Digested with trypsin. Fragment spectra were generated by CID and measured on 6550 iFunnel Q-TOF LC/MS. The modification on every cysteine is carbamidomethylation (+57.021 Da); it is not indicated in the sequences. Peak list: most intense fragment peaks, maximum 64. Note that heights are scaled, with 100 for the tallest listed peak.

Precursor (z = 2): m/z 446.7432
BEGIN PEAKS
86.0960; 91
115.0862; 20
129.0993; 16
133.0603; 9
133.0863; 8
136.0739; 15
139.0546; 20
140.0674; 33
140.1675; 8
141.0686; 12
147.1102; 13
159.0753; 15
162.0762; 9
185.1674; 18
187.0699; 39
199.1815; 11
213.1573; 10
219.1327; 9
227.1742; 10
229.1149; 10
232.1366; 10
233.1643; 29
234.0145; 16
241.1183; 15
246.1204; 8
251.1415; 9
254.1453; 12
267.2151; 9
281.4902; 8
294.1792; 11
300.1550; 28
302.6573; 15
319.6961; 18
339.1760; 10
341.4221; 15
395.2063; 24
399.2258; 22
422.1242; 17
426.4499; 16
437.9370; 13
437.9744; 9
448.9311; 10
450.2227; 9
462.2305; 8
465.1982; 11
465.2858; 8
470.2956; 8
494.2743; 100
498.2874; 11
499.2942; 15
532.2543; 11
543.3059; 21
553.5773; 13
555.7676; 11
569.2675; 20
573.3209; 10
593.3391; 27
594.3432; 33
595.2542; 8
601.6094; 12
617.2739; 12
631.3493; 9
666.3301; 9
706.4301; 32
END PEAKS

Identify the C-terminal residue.
R = arginine.

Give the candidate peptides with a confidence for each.
ADLVVYGR
Posterior probability: 0.90

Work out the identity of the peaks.
immonium L/I = 86.0960; immonium Y = 136.0739; a2 = 159.0753; b2 = 187.0699; y2 = 232.1366; b3 = 300.1550; y3 = 395.2063; b4 = 399.2258; a5 = 470.2956; y4 = 494.2743; b5 = 498.2874; y5 = 593.3391; y6 = 706.4301

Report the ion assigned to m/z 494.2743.
At m/z 494.2743 the ion is y4, which denotes the last 4 residues (VYGR), charge 1+.